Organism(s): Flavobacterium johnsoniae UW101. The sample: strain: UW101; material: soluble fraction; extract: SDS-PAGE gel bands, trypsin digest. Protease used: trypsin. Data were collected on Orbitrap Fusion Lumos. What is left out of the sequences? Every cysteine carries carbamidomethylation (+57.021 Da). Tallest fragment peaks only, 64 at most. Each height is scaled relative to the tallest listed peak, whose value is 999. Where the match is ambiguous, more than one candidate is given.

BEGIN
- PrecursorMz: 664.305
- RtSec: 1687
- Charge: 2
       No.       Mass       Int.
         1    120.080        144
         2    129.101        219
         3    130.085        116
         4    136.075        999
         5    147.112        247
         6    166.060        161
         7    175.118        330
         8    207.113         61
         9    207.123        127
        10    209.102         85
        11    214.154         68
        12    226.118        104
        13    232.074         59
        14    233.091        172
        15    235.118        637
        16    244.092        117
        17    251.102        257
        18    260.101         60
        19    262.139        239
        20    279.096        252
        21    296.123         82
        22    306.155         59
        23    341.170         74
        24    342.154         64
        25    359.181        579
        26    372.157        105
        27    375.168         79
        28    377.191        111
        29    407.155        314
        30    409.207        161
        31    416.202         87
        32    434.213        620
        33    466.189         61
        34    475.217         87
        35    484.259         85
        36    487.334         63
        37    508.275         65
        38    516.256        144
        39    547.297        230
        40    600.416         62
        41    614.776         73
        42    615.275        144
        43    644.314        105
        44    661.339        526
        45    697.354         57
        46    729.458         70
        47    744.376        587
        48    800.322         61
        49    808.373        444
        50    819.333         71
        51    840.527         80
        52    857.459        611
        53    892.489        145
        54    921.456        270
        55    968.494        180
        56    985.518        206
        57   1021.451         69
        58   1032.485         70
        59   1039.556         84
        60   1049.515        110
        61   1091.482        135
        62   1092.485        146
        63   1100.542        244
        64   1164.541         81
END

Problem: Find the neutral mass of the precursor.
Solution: It comes to 1326.595 Da, via (m/z − 1.00728) × 2.

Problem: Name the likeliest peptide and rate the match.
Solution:
#1 YDQLM(+15.99)NLGW(+15.99)R | 90%

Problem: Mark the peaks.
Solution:
- y1, 175.118
- y2, 377.191
- y3, 434.213
- y4, 547.297
- y5, 661.339
- y6, 808.373
- y7, 921.456
- y8, 1049.515
- y9, 1164.541
- b2, 279.096
- b3, 407.155
- y2-H2O, 359.181
- y3-H2O, 416.202
- y5-NH3, 644.314
- y6-CH4SO, 744.376
- y7-CH4SO, 857.459
- y8-CH4SO, 985.518
- y8-NH3, 1032.485
- y9-CH4SO, 1100.542
- a2, 251.102
- LM(+15.99)N internal, 375.168
- imm. Y, 136.075